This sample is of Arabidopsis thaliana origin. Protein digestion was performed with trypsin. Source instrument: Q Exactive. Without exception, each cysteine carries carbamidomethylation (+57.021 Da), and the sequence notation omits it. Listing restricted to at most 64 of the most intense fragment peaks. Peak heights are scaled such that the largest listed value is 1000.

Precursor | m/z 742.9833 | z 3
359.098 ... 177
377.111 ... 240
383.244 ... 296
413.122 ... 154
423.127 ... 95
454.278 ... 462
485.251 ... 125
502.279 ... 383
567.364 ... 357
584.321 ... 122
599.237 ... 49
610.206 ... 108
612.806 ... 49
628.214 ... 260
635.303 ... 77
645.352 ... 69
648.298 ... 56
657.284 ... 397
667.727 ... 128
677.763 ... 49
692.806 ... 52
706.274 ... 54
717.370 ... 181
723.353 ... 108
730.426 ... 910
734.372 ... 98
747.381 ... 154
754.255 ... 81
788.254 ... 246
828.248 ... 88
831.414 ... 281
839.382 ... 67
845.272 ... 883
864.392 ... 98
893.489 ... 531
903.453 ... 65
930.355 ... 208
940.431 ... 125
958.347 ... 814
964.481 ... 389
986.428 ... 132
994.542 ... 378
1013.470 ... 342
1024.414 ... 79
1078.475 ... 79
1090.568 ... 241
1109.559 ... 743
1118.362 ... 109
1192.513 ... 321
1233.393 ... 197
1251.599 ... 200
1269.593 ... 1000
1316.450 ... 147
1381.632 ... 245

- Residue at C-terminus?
  Lysine, K.

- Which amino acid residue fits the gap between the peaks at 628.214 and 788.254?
  The spacing comes out at 160.040. That corresponds to cysteine (C) with carbamidomethylation, residue mass 160.031.

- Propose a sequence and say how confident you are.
  DHCSQCGLCDTYYIAHVK
Confidence: confident, 99%
Runners-up: -

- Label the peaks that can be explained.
  377.111 → internal-CDT
383.244 → y3
413.122 → b3
454.278 → y4
485.251 → internal-YIAH
567.364 → y5
610.206 → b5-H2O
628.214 → b5
635.303 → y10++
667.727 → b11++
730.426 → y6
788.254 → b6
828.248 → b7-NH3
845.272 → b7
864.392 → y14++
893.489 → y7
930.355 → a8
958.347 → b8
994.542 → y8
1109.559 → y9
1118.362 → b9
1233.393 → b10
1251.599 → y10-H2O
1269.593 → y10
1316.450 → b11-H2O

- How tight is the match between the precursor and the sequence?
  The theoretical value, m/z 742.9837, yields a relative error of -0.5 ppm.

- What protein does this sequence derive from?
  7-hydroxymethyl chlorophyll a reductase, chloroplastic (HCAR, Q8GS60), residues 60 to 77; the same sequence is also encoded elsewhere (other genes: 3).

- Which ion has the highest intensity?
  You are looking at y10 at m/z 1269.593, which corresponds to the last 10 residues (CDTYYIAHVK), charge 1+.